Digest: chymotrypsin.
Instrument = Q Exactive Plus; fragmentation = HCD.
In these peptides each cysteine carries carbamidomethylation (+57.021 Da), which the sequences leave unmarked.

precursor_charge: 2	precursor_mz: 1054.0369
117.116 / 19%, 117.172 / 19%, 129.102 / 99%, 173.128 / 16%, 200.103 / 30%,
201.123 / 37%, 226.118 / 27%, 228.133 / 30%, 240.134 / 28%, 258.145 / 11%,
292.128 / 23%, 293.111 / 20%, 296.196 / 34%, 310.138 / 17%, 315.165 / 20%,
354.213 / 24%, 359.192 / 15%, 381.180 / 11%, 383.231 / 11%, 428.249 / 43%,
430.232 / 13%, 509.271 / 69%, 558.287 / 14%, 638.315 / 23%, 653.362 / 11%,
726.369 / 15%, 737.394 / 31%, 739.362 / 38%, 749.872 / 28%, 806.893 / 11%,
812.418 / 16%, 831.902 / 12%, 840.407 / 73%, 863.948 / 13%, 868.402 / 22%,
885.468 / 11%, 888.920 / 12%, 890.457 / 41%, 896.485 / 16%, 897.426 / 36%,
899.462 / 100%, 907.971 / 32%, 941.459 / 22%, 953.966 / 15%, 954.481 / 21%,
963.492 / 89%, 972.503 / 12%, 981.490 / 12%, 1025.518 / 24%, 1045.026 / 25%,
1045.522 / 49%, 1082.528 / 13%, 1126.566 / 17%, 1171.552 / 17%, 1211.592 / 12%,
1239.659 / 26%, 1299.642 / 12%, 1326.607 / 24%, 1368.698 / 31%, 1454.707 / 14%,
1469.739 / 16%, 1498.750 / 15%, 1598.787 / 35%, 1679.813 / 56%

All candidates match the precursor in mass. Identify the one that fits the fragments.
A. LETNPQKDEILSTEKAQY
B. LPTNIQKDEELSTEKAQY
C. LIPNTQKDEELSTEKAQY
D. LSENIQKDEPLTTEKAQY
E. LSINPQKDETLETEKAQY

Answer: E
For the b and y ions, the match counts are 11 for A, 11 for B, 11 for C, 14 for D and 28 for E.

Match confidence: highly likely, 90%
Peak identities: b16²⁺ at 899.46, b17²⁺ at 963.49, y14²⁺ at 840.41, y4 at 509.27, y14 at 1679.81, p-NH3²⁺ at 1045.52, b4 at 428.25, b16-H2O²⁺ at 890.46, y6 at 739.36, b2 at 201.12, y15²⁺ at 897.43, b14 at 1598.79, b3-H2O at 296.20, b12 at 1368.70, AQ internal at 200.10, IN internal at 228.13, EK-H2O internal at 240.13, PQ internal at 226.12, b11 at 1239.66, p-H2O²⁺ at 1045.03, b9 at 1025.52, PQK internal at 354.21, y11 at 1326.61, y2-H2O at 292.13, y5 at 638.32, y7 at 868.40, b17-H2O²⁺ at 954.48, SIN internal at 315.17, y2-NH3 at 293.11, b10 at 1126.57, y2 at 310.14, b8 at 896.49, b13 at 1469.74, a2 at 173.13, b13-H2O²⁺ at 726.37, TEK internal at 359.19, y16²⁺ at 953.97, y12 at 1454.71, TEKA internal at 430.23, b15²⁺ at 863.95, y9 at 1082.53, y14-NH3²⁺ at 831.90, y10 at 1211.59, y15-NH3²⁺ at 888.92, y8 at 981.49, y3 at 381.18, EK internal at 258.15, b6 at 653.36